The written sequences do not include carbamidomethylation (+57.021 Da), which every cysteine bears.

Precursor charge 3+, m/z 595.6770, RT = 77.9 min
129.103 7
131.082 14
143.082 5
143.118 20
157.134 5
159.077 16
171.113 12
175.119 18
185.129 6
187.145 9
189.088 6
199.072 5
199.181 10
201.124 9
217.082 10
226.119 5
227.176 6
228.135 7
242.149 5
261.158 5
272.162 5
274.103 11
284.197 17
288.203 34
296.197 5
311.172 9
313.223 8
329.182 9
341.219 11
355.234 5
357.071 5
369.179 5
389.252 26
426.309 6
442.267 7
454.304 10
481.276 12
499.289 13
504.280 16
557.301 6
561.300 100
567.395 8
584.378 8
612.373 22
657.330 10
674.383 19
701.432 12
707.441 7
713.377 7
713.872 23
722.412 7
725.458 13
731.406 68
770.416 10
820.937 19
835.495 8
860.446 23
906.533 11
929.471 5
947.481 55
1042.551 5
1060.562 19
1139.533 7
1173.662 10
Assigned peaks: 175.119 (y1 +R); 288.203 (y2 +L); 389.252 (y3 +T); 504.280 (y4 +D); 561.300 (y5 +G); 674.383 (y6 +I); 731.406 (y7 +G); 860.446 (y8 +E); 947.481 (y9 +S); 1060.562 (y10 +L); 159.077 (b2 +SA); 272.162 (b3 +I); 329.182 (b4 +G); 442.267 (b5 +L); 499.289 (b6 +G); 612.373 (b7 +I); 725.458 (b8 +L); 929.471 (y9-H2O); 1042.551 (y10-H2O); 311.172 (b4-H2O); 481.276 (b6-H2O); 707.441 (b8-H2O); 131.082 (a2); 584.378 (a7); 157.134 (int. AI-CO); 185.129 (int. AI); 189.088 (int. SE-CO); 199.072 (int. SE-H2O); 199.181 (int. IL-CO); 201.124 (int. LS); 217.082 (int. SE); 227.176 (int. IL); 228.135 (int. GLG); 242.149 (int. AIG); 274.103 (int. SEG); 341.219 (int. IGLG)
Sequence: SAIGLGILLSEGIGDTLR (99%)
Chemical formula: C78H137N21O26
Monoisotopic mass: 1784.0044 Da
Intensity explained: 70%
Protein match: 4-hydroxy-3-methylbut-2-en-1-yl diphosphate synthase (flavodoxin) (ispG, Q7N706)
Residues: 220-237
Likely interfering peptide: GLIALVDTFIK/2 at m/z 595.36, with 171.113 (b2); 284.197 (b3); 355.234 (b4); 567.395 (b6); 722.412 (y6); 835.495 (y7); 906.533 (y8)

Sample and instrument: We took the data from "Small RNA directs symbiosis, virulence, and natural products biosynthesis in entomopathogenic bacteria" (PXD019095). Sample origin: Photorhabdus laumondii. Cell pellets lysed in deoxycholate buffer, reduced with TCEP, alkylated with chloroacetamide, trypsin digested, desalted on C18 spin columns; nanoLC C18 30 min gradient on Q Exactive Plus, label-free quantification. The digestion used trypsin.